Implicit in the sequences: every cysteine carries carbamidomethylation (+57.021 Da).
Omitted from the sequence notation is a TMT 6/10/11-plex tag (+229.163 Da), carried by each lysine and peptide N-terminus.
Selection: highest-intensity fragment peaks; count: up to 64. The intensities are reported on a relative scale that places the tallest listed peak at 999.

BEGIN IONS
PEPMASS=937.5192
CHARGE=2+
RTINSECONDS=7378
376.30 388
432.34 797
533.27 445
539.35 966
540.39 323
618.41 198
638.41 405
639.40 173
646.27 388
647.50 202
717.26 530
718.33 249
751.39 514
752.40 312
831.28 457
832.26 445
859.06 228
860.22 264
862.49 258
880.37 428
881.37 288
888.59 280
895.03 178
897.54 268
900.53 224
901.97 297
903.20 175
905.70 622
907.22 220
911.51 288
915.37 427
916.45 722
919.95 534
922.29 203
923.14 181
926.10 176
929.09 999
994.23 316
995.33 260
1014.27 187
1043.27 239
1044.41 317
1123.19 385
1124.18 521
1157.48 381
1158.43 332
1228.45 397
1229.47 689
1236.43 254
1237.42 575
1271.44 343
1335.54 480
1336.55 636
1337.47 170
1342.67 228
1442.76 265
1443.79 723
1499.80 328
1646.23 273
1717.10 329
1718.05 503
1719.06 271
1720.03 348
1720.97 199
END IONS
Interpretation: SDTIANYELVYK - confident, 99%
Modified residues: only the fixed ones
Formula: C80[13C]8H138N16[15N]2O26
Mass error: -0.0 ppm
Share of listed intensity explained: 41%
From protein: Receptor-type tyrosine-protein phosphatase delta (PTPRD, P23468)
Position in protein: 541-552
Taxon: Homo sapiens
Measured neutral mass: 1873.024 Da
Annotated peaks: 539.35: y2, 432.34: b2, 717.26: b5, 751.39: y4, 1335.54: b10, 831.28: b6, 533.27: b3, 880.37: y5, 638.41: y3, 1228.45: y8, 646.27: b4, 376.30: y1, 1157.48: y7, 1158.43: y7 iso1, 540.39: y2 iso1, 994.23: b7, 752.40: y4 iso1, 881.37: y5 iso1, 1442.76: y10, 862.49: y5-18, 1236.43: b9, 718.33: b5 iso1, 1043.27: y6, 618.41: a4, 639.40: y3 iso1

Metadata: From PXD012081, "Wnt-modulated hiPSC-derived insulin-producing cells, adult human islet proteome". Material from Homo sapiens was analysed. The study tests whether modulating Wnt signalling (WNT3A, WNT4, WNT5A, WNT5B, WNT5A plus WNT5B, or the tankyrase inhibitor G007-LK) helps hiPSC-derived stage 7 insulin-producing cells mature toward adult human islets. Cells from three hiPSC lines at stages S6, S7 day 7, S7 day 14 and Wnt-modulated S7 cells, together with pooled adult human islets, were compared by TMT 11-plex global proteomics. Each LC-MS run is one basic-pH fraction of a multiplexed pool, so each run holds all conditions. Conditions of this sample: run type: fraction series; material: hiPSC-derived pancreatic endocrine cells and adult pancreatic islets (mixed in TMT pool); extract: basic pH reversed-phase peptide fraction. Enzymatic digestion was performed using trypsin. How were the spectra acquired? On Orbitrap Fusion, using CID. Fragment m/z values are accurate only to about 0.5.